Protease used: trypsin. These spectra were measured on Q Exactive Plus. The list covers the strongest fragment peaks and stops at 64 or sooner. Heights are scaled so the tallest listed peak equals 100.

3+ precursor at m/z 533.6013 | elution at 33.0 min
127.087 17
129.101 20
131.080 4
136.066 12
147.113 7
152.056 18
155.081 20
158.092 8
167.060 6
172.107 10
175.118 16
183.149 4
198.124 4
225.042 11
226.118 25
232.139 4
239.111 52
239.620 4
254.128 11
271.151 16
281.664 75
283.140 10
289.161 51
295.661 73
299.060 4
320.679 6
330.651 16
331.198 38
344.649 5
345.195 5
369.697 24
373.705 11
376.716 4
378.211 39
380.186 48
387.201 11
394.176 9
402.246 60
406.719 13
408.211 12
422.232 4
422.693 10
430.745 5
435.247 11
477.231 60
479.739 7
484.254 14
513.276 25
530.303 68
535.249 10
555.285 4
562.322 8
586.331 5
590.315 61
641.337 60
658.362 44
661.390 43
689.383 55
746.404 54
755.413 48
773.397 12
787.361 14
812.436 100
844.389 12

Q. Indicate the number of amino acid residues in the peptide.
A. Residues: 14.

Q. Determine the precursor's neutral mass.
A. Computed: 1597.782 Da. Method: (m/z − 1.00728) × 3.

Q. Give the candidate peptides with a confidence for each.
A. NRHS(ph)LVGPQQLGGR 99%

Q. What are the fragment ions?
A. 812.436 [y8+], 295.661 [b5-H3PO4++], 530.303 [y5+], 590.315 [b5-H3PO4+], 402.246 [y4+], 641.337 [y6-NH3+], 477.231 [b4-H3PO4+], 689.383 [b6-H3PO4+], 746.404 [b7-H3PO4+], 289.161 [y3+], 755.413 [y7+], 658.362 [y6+], 378.211 [y7++], 513.276 [y5-NH3+], 226.118 [int(PQ)], 369.697 [y7-NH3++], 155.081 [int(GP)], 127.087 [int(GP-CO)], 175.118 [y1+], 271.151 [b2+], 787.361 [b6+], 406.719 [y8++], 408.211 [b3+], 844.389 [b7+], 254.128 [b2-NH3+], 373.705 [b7-H3PO4++], 422.693 [b7++], 283.140 [int(GPQ)], 535.249 [b9++], 158.092 [y1-NH3+], 345.195 [b6-H3PO4++], 344.649 [b5++], 232.139 [y2+], 422.232 [b8-H3PO4++], 198.124 [int(PQ-CO)]